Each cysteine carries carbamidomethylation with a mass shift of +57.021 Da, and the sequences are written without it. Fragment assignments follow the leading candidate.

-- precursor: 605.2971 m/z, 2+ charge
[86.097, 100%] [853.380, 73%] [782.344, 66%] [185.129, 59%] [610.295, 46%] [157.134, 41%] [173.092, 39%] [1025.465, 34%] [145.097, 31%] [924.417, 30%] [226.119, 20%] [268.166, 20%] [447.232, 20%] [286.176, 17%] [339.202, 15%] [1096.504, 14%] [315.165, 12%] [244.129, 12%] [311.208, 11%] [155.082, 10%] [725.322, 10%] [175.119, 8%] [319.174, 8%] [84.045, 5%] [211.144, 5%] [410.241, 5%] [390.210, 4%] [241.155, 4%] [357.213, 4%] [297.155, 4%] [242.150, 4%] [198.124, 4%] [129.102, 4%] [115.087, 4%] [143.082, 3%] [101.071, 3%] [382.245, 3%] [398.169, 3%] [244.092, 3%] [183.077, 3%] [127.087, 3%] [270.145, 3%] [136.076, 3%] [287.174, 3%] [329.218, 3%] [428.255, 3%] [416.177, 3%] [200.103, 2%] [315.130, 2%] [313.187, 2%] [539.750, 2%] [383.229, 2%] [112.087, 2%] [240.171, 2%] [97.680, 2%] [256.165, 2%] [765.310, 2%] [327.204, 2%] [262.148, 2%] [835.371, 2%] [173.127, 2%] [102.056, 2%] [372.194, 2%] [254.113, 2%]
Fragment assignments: y1 at 175.119, y2 at 262.148, y3 at 319.174, y4 at 390.210, y5 at 447.232, y6 at 610.295, y7 at 725.322, y8 at 782.344, y9 at 853.380, y10 at 924.417, y11 at 1025.465, y12 at 1096.504, b2 at 185.129, b3 at 286.176, b4 at 357.213, b5 at 428.255, y8-NH3 at 765.310, y9-H2O at 835.371, y12-H2O^2 at 539.750, b3-H2O at 268.166, b4-H2O at 339.202, b5-H2O at 410.241, a2 at 157.134, a4 at 329.218, internal AA-CO at 115.087, internal AA at 143.082, internal AT-CO at 145.097, internal AT-H2O at 155.082, internal AT at 173.092, internal AAG at 200.103, internal ATA-H2O at 226.119, internal AGD at 244.092, internal ATA at 244.129, internal AAGD at 315.130, internal ATAA at 315.165, imm(L/I) at 86.097, imm(R-NH3) at 112.087, imm(Y) at 136.076
Likeliest peptide: IATAAGDYGAGSR
Match confidence: 99%
Modifications: none; Precursor mass error: +0.9 ppm; Bond coverage: 12 of 12; From protein: tRNA pseudouridine synthase A-like protein (LtaPh_1909300, A0A640KFM5); Position in protein: 322-334; Residues the ladder does not order: none

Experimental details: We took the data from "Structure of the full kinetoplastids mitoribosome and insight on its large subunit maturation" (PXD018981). Organisms in this study: Leishmania tarentolae and Trypanosoma cruzi cruzi. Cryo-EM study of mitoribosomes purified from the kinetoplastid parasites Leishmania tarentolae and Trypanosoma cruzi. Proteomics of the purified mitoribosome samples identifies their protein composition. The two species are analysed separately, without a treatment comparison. Proteins were digested with trypsin. The mass spectrometer was Q Exactive.